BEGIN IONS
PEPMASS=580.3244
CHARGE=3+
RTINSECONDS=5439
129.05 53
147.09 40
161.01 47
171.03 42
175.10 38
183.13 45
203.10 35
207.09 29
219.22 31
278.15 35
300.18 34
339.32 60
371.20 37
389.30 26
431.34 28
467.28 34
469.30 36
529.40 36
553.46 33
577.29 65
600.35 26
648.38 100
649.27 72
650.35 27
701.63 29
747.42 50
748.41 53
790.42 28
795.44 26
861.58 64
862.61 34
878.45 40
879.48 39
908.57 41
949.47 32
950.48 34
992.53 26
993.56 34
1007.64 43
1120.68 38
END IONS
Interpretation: LPIGAQPLAMVAGLEMK - 90%
Molecular formula: C78H135N19O21S2
Precursor mass error: -0.4 ppm
Intensity explained: 36%
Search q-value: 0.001
Observed mass: 1737.951 Da
Peak labels: y1 at 147.09; a2 at 183.13; y2 at 278.15; y3-H2O at 389.30; y5 at 577.29; y6 at 648.38; y7 at 747.42; b8 at 790.42; b9 at 861.58; b9 M+1 at 862.61; y8 at 878.45; y9 at 949.47; b10 at 992.53

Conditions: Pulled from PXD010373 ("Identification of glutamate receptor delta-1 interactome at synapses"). Organism(s): Mus musculus. Sample details: strain: Swiss; material: brain synaptic membrane fraction; time: postnatal day 15; extract: immunoprecipitation, on-bead tryptic digest. Protein digestion was performed with trypsin. The instrument in this experiment was Orbitrap Fusion Lumos; ions were fragmented by HCD. Fragment masses are of low resolution, good to about 0.5 m/z.